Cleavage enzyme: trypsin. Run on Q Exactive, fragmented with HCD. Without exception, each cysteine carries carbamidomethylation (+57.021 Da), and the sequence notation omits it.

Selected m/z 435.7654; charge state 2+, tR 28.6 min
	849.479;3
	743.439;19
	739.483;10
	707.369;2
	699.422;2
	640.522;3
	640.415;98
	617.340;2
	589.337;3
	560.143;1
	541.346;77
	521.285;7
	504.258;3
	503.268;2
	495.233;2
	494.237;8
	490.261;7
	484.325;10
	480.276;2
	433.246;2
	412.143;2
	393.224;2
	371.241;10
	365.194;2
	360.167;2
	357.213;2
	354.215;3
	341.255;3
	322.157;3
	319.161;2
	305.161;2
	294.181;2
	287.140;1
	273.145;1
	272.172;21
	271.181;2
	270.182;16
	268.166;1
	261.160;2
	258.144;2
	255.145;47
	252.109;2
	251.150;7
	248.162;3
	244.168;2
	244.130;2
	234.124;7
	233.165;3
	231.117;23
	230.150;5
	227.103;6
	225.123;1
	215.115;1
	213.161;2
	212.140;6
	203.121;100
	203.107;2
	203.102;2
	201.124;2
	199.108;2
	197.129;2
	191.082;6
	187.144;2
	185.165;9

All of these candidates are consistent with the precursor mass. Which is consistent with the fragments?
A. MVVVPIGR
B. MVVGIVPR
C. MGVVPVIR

B: MVVGIVPR.

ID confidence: 99%
Assignments:
m/z 185.17: internal IV-CO
m/z 197.13: internal VP
m/z 203.12: a2+
m/z 213.16: internal IV
m/z 231.12: b2+
m/z 255.15: y2-NH3+
m/z 270.18: internal VGI
m/z 272.17: y2+
m/z 354.22: y3-NH3+
m/z 371.24: y3+
m/z 484.33: y4+
m/z 541.35: y5+
m/z 640.42: y6+
m/z 739.48: y7+